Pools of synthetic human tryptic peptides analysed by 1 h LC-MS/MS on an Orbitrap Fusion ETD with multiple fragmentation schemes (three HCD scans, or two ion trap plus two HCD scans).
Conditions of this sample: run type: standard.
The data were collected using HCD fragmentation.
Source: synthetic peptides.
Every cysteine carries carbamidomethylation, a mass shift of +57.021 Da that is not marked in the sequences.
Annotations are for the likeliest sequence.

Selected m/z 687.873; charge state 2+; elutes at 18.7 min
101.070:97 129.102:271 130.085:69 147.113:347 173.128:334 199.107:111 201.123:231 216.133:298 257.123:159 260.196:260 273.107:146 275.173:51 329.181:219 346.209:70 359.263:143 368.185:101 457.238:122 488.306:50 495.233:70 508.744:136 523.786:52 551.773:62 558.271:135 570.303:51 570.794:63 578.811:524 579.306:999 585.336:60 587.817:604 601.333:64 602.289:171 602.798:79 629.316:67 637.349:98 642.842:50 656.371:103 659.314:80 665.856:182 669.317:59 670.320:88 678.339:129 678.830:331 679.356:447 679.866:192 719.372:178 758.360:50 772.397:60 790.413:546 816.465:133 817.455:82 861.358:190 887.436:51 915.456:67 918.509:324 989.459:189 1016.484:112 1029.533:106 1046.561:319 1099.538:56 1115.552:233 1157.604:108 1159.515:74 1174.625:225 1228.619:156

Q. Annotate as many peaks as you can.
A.
| m/z | ion |
|---|---|
| 147.113 | y1 +K |
| 260.196 | y2 +I |
| 359.263 | y3 +V |
| 488.306 | y4 +E |
| 719.372 | y6 +CA |
| 790.413 | y7 +A |
| 918.509 | y8 +K |
| 1046.561 | y9 +Q |
| 523.786 | y9++ |
| 1174.625 | y10 +Q |
| 587.817 | y10++ |
| 637.349 | y11++ +V |
| 201.123 | b2 +TV |
| 329.181 | b3 +Q |
| 457.238 | b4 +Q |
| 585.336 | b5 +K |
| 656.371 | b6 +A |
| 887.436 | b8 +CA |
| 1016.484 | b9 +E |
| 508.744 | b9++ |
| 1115.552 | b10 +V |
| 558.271 | b10++ |
| 1228.619 | b11 +I |
| 129.102 | y1-H2O |
| 130.085 | y1-NH3 |
| 772.397 | y7-H2O |
| 1029.533 | y9-NH3 |
| 1157.604 | y10-NH3 |
| 578.811 | y10-H2O++ |
| 579.306 | y10-NH3++ |
| 173.128 | a2 |
| 679.356 | prec-NH3++ |
| 257.123 | QQ internal |
| 101.070 | immonium Q |

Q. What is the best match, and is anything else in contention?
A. TVQQKACAEVIK
Confidence in the match: confident
Runners-up: none in contention

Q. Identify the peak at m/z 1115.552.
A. The peak at m/z 1115.552 is b10: the first 10 residues (TVQQKACAEV), charge 1+.

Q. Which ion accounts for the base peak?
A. The ion y10-NH3++ accounts for m/z 579.306: the last 10 residues (QQKACAEVIK), charge 2+ after loss of ammonia.

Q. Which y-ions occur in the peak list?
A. y1, y2, y3, y4, y6, y7, y8, y9, y10 and y11.

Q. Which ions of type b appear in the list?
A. b2, b3, b4, b5, b6, b8, b9, b10 and b11.